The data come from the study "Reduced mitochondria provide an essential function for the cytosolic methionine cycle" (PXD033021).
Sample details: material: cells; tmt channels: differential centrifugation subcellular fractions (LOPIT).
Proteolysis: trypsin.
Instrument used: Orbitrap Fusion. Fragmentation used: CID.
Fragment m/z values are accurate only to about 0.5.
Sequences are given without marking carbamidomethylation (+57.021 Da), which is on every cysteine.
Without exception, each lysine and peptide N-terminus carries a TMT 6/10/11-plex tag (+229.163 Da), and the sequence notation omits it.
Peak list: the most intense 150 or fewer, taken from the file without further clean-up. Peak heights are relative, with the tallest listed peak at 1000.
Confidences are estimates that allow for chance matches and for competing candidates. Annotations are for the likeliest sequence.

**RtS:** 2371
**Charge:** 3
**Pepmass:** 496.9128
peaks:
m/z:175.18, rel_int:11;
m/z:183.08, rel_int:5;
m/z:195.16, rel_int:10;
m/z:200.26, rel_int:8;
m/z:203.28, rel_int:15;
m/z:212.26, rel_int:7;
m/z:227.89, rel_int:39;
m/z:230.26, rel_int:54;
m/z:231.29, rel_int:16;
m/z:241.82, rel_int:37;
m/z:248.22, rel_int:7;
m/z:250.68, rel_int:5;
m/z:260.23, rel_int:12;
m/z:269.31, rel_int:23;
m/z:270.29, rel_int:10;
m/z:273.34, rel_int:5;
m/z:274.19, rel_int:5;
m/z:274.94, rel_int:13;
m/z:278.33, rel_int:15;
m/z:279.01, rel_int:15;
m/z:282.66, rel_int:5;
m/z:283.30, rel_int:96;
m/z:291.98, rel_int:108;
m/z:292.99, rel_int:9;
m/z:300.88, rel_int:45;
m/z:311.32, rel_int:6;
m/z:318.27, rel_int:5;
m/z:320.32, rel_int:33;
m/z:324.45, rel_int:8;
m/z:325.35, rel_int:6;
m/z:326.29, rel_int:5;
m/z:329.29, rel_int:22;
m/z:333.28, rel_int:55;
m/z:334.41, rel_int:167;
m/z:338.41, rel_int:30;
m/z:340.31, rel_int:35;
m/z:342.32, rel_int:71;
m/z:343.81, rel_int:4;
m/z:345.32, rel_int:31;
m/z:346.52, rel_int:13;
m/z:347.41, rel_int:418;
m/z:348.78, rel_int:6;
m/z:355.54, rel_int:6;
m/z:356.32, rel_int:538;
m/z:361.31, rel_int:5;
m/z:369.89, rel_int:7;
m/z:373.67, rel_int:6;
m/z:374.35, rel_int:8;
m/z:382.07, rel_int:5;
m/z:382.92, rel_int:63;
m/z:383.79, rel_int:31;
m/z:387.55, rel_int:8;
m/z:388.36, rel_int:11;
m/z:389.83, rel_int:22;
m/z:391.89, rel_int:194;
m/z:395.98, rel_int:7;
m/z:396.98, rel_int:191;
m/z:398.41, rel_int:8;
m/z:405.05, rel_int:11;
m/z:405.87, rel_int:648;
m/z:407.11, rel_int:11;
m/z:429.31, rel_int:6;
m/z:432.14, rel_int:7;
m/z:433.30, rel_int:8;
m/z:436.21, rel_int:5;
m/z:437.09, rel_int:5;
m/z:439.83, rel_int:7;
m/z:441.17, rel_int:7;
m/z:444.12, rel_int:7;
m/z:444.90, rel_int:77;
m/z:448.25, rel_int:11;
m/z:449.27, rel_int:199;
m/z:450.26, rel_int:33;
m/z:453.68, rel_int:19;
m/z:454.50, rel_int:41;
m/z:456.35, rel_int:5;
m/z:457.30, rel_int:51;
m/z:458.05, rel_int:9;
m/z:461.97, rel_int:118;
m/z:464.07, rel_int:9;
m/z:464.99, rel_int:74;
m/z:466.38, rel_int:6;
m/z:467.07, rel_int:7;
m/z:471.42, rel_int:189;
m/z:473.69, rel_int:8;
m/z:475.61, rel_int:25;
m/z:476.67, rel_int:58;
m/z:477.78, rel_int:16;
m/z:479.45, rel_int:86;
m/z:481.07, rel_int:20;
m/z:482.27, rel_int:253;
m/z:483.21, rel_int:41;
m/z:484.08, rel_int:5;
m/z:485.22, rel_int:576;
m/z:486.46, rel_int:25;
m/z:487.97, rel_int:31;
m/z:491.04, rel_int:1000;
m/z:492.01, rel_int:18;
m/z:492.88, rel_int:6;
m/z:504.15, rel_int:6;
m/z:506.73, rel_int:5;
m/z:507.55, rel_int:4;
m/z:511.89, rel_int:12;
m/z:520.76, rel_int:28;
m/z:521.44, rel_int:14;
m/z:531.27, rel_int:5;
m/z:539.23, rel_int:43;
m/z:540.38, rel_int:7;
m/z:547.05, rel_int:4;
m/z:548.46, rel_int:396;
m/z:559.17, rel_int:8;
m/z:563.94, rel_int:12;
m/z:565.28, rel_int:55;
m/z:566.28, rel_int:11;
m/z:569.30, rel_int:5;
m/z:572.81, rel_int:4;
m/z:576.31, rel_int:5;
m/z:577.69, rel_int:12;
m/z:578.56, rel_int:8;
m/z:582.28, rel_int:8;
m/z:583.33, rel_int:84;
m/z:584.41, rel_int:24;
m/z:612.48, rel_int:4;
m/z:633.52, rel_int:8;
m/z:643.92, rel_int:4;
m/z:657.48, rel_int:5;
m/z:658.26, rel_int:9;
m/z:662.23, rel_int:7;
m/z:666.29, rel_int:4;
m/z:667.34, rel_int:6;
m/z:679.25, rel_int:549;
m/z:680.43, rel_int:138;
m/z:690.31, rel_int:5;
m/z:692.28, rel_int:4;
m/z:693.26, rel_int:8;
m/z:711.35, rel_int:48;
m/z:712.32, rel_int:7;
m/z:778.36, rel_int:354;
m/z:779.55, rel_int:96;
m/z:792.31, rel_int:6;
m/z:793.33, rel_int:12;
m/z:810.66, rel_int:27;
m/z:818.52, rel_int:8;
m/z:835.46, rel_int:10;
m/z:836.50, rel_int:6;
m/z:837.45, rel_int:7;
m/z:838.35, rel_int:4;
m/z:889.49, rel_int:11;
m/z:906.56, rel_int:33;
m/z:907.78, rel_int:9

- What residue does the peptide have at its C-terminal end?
  Arginine, i.e. R.

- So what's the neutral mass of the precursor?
  1487.717 Da = 3 × (m/z − 1.00728).

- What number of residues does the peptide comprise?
  The peptide is 10 residues long.

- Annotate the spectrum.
  283.30 b3-H2O++, 291.98 b3++, 340.31 y5++, 345.32 b1+, 356.32 b4++, 389.83 y6++, 396.98 b5-H2O++, 405.87 b5++, 449.27 y3+, 450.26 y3+ isotope, 471.42 b6++, 482.27 b2+, 483.21 b2+ isotope, 491.04 p-H2O+++, 520.76 b7++, 548.46 y4+, 565.28 b3-H2O+, 566.28 b3-H2O+ isotope, 583.33 b3+, 584.41 b3+ isotope, 679.25 y5+, 680.43 y5+ isotope, 711.35 b4+, 712.32 b4+ isotope, 778.36 y6+, 779.55 y6+ isotope, 906.56 y7+

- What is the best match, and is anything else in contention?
  - DHTQVMVNCR (99%)

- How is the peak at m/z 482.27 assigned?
  m/z 482.27, ion b2+, the first 2 residues (DH), charge 1+.

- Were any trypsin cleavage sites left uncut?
  None present.